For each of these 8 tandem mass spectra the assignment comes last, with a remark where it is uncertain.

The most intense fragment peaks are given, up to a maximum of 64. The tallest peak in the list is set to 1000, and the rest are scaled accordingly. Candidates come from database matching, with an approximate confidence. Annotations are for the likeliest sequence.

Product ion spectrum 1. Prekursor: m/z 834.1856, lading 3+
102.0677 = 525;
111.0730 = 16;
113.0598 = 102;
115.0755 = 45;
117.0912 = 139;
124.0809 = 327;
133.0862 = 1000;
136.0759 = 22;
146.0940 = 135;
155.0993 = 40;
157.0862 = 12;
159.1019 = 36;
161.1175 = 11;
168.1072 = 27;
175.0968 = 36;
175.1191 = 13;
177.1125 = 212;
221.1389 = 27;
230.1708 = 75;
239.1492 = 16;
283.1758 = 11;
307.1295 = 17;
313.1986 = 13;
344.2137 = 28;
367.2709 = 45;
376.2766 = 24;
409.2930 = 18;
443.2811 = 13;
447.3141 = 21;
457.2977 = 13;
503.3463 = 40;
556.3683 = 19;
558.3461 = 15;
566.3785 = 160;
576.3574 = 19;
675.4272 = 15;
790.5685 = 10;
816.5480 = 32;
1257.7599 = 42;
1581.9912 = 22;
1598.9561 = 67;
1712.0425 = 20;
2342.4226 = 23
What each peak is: 230.1708 tag ion | 344.2137 b1 | 376.2766 y1 | 447.3141 y2 | 457.2977 b2 | 558.3461 y3-18 | 576.3574 y3 | 675.4272 y4 | 1257.7599 b7 | 1598.9561 b10 | 1712.0425 b11
Sequence: [+229.1629]-NINITK[+229.1629]DLLDLLVEAK[+229.1629] as its M+1 isotope
Conf.: good, 90%
Calculated monoisotopic mass: 2498.5292 Da | Intensity explained: 10% | From protein: ATP-dependent RNA helicase DDX3X (DDX3X, O00571) | Organism: Homo sapiens

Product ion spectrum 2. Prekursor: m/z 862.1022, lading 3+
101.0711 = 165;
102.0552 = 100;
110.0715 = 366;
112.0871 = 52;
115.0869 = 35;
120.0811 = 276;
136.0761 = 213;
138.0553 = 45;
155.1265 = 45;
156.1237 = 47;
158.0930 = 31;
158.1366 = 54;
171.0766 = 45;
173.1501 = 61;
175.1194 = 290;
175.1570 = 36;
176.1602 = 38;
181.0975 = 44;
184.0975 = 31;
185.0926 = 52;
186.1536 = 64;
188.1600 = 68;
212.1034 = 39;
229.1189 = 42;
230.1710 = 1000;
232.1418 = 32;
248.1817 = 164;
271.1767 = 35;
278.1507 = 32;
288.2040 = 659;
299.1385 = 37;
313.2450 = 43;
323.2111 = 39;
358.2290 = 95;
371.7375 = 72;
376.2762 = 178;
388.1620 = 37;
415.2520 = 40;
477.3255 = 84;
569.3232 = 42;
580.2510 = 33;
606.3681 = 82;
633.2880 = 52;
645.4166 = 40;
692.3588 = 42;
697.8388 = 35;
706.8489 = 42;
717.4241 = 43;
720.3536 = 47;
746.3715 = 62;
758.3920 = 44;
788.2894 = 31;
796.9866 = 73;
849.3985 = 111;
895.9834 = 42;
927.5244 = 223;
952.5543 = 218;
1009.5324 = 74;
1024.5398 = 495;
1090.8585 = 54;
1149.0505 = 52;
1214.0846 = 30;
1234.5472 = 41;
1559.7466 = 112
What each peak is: 101.0711 Q immonium | 110.0715 H immonium | 112.0871 R-17 immonium | 136.0761 Y immonium | 158.0930 y1-17 | 175.1194 y1 | 212.1034 int GPG | 230.1710 tag ion | 271.1767 y2-17 | 288.2040 y2 | 358.2290 b1 | 388.1620 int YSH | 415.2520 b2 | 569.3232 b4 | 697.8388 b11-17^2 | 1009.5324 y8 | 1024.5398 b8 | 1559.7466 y12
Sequence: [+229.1629]-QGPGPSRDYSHYYTTIQDLR as its M+1 isotope
Conf.: fair, 80%

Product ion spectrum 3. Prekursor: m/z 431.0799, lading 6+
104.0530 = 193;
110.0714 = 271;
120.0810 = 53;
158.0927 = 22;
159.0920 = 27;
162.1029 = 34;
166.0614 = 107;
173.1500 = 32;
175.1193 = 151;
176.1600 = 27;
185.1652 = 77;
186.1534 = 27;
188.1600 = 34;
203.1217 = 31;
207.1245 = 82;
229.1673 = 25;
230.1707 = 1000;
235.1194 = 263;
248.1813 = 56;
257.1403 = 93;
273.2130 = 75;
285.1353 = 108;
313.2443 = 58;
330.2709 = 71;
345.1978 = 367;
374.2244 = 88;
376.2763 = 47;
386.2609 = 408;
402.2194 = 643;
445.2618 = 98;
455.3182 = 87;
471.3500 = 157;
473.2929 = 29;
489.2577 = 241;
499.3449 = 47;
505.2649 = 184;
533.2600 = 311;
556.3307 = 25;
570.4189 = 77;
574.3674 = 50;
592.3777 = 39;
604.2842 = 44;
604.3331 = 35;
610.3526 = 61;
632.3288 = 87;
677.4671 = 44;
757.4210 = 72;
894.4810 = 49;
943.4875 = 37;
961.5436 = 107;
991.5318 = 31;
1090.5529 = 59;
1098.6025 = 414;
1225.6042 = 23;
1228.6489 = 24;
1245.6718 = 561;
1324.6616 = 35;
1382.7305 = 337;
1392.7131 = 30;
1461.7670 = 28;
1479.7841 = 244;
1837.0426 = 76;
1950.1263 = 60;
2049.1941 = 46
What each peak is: 104.0530 M immonium | 110.0714 H immonium | 120.0810 F immonium | 158.0927 y1-17 | 159.0920 W immonium | 175.1193 y1 | 207.1245 int PH-28 | 230.1707 tag ion | 235.1194 int PH | 257.1403 int HF-28 | 285.1353 int HF | 345.1978 b1 | 374.2244 a2 | 402.2194 b2 | 455.3182 int K[+229.1629]P | 471.3500 int LK[+229.1629] | 473.2929 int K[+229.1629]D | 489.2577 y3 | 505.2649 a3 | 533.2600 b3 | 570.4189 int VLK[+229.1629] | 592.3777 int K[+229.1629]PH | 604.2842 y4 | 604.3331 a4 | 610.3526 int HK[+229.1629]D | 632.3288 b4 | 757.4210 int FHK[+229.1629]D | 961.5436 y5 | 991.5318 int PHFHK[+229.1629]D | 1098.6025 y6 | 1228.6489 y7-17 | 1245.6718 y7 | 1382.7305 y8 | 1461.7670 y9-18 | 1479.7841 y9 | 1837.0426 y10 | 1950.1263 y11 | 2049.1941 y12
Sequence: [+229.1629]-N[+0.9840]GMVLK[+229.1629]PHFHK[+229.1629]DWQR
Conf.: firm, 99%
Calculated monoisotopic mass: 2580.4356 Da | Intensity explained: 81% | From protein: Large ribosomal subunit protein eL13 (RPL13, P26373) | Organism: Homo sapiens

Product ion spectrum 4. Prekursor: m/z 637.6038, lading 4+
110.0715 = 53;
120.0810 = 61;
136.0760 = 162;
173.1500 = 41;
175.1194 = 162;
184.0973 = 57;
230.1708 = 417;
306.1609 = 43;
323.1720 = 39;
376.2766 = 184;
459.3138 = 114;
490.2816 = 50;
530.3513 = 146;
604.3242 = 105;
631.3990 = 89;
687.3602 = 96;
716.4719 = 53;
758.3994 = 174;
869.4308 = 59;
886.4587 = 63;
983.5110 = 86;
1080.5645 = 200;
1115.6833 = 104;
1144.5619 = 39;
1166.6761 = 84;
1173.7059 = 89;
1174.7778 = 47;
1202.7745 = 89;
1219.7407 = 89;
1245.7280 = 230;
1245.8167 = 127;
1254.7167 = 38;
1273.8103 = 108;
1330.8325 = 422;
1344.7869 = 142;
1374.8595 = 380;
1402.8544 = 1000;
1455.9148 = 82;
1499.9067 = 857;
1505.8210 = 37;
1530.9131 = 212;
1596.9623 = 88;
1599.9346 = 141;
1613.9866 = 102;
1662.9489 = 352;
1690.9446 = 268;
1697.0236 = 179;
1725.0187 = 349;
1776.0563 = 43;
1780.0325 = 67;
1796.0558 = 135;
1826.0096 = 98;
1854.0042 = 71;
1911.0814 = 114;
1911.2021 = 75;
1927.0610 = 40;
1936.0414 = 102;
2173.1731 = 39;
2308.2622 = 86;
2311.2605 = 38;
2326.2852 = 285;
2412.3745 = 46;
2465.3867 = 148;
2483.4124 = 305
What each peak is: 175.1194 y1 | 230.1708 tag ion | 306.1609 y2 | 323.1720 int PPQ | 490.2816 y4 | 604.3242 y5 | 687.3602 y6-64 | 716.4719 b2 | 758.3994 y7-64 | 886.4587 y8-64 | 983.5110 y9-64 | 1080.5645 y10-64 | 1144.5619 y10 | 1174.7778 a4 | 1202.7745 b4 | 1245.8167 a5 | 1273.8103 b5 | 1374.8595 a6 | 1402.8544 b6 | 1499.9067 b7 | 1596.9623 b8 | 1697.0236 a9 | 1725.0187 b9 | 1796.0558 b10
Sequence: [+229.1629]-K[+229.1629]EEK[+229.1629]AEPPQAM[+15.9949]NALMR as its M+1 isotope
Conf.: good, 85%
Calculated monoisotopic mass: 2545.3965 Da | Intensity explained: 50% | From protein: Interleukin enhancer-binding factor 3 (ILF3, Q12906) | Organism: Homo sapiens

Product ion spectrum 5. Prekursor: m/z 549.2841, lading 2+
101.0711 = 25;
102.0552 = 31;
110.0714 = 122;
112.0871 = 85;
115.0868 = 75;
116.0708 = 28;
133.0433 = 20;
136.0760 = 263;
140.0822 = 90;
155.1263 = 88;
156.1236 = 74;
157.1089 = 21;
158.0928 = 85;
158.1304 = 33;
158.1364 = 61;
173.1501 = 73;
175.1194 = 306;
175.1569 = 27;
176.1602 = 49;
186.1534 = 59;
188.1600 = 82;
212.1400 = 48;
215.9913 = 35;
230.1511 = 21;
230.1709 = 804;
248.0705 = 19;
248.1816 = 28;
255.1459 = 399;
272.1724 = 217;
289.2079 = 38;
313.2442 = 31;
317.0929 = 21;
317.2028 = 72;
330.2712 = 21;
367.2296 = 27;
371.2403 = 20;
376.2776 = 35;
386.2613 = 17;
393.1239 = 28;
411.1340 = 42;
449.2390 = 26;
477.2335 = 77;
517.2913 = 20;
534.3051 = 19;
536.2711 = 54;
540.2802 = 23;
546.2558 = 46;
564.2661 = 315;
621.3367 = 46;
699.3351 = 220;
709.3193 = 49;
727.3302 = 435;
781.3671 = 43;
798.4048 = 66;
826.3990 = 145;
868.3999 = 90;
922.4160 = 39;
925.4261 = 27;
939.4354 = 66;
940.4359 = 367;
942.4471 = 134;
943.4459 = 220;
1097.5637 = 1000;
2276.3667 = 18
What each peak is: 112.0871 R-17 immonium | 133.0433 C(cam) immonium | 136.0760 Y immonium | 157.1089 y1-18 | 158.0928 y1-17 | 175.1194 y1 | 230.1709 tag ion | 255.1459 y2-17 | 272.1724 y2 | 289.2079 a1 | 317.2028 b1 | 371.2403 y3 | 393.1239 int C[+57.0215]SY-18 | 411.1340 int C[+57.0215]SY | 449.2390 a2 | 477.2335 b2 | 534.3051 y4 | 536.2711 a3 | 540.2802 p-18^2 | 546.2558 b3-18 | 564.2661 b3 | 621.3367 y5 | 699.3351 a4 | 709.3193 b4-18 | 727.3302 b4 | 781.3671 y6 | 798.4048 a5 | 826.3990 b5 | 1097.5637 p
Sequence: [+229.1629]-SC[+57.0215]SYVPR
Conf.: firm, 99%
Calculated monoisotopic mass: 1096.5538 Da | Intensity explained: 69% | From protein: Filamin-A (FLNA, P21333) | Organism: Homo sapiens

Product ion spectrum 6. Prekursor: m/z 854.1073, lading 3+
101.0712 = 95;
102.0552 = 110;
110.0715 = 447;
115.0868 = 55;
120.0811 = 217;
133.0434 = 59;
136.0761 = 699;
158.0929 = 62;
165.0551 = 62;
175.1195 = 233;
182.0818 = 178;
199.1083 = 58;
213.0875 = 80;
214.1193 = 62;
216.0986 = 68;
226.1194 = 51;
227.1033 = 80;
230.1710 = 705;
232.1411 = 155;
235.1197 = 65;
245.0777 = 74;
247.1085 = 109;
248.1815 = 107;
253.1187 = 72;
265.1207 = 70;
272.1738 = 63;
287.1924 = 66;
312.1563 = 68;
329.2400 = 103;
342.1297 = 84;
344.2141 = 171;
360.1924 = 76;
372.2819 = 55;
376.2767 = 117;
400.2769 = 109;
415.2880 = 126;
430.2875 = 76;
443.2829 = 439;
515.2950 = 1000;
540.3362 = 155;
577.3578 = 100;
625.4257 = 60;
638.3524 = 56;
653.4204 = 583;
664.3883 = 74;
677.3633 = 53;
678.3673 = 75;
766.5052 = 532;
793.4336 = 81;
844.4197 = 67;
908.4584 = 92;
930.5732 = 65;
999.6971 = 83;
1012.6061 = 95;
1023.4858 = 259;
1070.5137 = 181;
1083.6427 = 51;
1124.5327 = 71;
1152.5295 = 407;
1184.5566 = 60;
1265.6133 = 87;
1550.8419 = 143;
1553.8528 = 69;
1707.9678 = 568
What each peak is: 101.0712 Q immonium | 110.0715 H immonium | 133.0434 C(cam) immonium | 136.0761 Y immonium | 182.0818 y1 | 230.1710 tag ion | 253.1187 y2 | 312.1563 int PDV | 344.2141 b1 | 415.2880 a2 | 443.2829 b2 | 540.3362 b3 | 625.4257 a4 | 653.4204 b4 | 766.5052 b5 | 1012.6061 b7-18 | 1083.6427 b8-18
Sequence: [+229.1629]-NVPILYTASQAC[+57.0215]LQHPDVAAY
Conf.: good, 90%
Calculated monoisotopic mass: 2559.2994 Da | Intensity explained: 43% | From protein: Catenin alpha-1 (CTNNA1, P35221) | Organism: Homo sapiens

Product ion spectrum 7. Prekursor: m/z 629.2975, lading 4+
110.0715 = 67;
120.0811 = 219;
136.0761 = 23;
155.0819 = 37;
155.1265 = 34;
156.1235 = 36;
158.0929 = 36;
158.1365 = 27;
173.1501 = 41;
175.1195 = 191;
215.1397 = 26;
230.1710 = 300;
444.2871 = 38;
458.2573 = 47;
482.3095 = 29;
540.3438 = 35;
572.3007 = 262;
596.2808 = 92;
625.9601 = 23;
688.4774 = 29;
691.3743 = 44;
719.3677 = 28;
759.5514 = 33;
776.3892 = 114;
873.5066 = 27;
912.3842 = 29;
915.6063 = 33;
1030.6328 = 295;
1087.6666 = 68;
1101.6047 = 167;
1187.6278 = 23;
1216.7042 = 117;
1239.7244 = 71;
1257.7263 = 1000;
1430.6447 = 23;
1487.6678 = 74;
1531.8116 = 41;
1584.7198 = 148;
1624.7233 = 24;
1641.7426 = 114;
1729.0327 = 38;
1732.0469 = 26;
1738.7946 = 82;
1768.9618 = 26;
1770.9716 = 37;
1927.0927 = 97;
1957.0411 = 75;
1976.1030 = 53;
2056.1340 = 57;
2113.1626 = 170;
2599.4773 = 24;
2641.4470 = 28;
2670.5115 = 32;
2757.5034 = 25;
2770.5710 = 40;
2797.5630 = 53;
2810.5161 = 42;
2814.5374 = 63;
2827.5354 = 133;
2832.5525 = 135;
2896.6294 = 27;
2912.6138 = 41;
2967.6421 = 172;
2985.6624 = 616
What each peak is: 120.0811 F immonium | 136.0761 Y immonium | 158.0929 y1-17 | 175.1195 y1 | 230.1710 tag ion | 458.2573 b4 | 572.3007 b5 | 596.2808 y6 | 691.3743 a6 | 719.3677 b6 | 776.3892 b7 | 912.3842 y10 | 1430.6447 y14 | 1487.6678 y15 | 1584.7198 y16 | 1624.7233 y17-17 | 1641.7426 y17 | 1738.7946 y18
Sequence: [+229.1629]-GGGGNFGPGPGSNFR[+14.0157]GGSDGYGSGR
Conf.: speculative, 35%

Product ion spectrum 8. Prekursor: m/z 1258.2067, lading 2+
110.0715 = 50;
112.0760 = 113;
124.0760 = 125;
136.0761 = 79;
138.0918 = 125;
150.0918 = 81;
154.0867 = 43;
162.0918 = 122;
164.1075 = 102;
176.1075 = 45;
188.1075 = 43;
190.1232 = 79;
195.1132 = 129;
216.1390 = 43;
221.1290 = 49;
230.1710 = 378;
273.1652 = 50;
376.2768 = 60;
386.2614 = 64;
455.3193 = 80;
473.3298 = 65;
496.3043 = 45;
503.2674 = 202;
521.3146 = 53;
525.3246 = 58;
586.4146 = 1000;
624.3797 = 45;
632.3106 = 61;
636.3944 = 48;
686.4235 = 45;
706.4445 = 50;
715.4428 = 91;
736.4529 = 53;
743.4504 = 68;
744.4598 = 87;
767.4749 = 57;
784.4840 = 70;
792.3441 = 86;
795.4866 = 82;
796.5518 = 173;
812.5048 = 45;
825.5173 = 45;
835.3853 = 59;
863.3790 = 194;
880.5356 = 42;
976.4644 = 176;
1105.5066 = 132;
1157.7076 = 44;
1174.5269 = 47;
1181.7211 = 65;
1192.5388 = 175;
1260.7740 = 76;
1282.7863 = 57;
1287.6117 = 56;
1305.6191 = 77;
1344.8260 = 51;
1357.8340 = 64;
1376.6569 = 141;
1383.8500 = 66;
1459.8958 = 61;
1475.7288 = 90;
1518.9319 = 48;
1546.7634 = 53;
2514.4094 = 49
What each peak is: 230.1710 tag ion | 455.3193 int PK[+229.1629] | 503.2674 b3 | 586.4146 y3 | 632.3106 b4 | 792.3441 b5 | 796.5518 y5 | 835.3853 a6 | 863.3790 b6 | 976.4644 b7 | 1105.5066 b8 | 1174.5269 b9-18 | 1192.5388 b9 | 1287.6117 b10-18 | 1305.6191 b10 | 1376.6569 b11 | 1475.7288 b12 | 1546.7634 b13 | 2514.4094 p
Sequence: [+229.1629]-GTDEC[+57.0215]AIESIAVAATPIPK[+229.1629]L as its M+1 isotope
Conf.: good, 90%
Calculated monoisotopic mass: 2513.3817 Da | Intensity explained: 52% | From protein: Dipeptidyl peptidase 1 (CTSC, P53634) | Organism: Homo sapiens

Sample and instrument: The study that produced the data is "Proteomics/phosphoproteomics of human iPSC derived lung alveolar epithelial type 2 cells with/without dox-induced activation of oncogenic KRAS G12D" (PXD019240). Sample: Homo sapiens. Protein digestion was performed with trypsin. Spectrometer: Q Exactive HF-X. These are deconvoluted peaks, so an ion of higher charge, the precursor included, can appear at its 1+ m/z.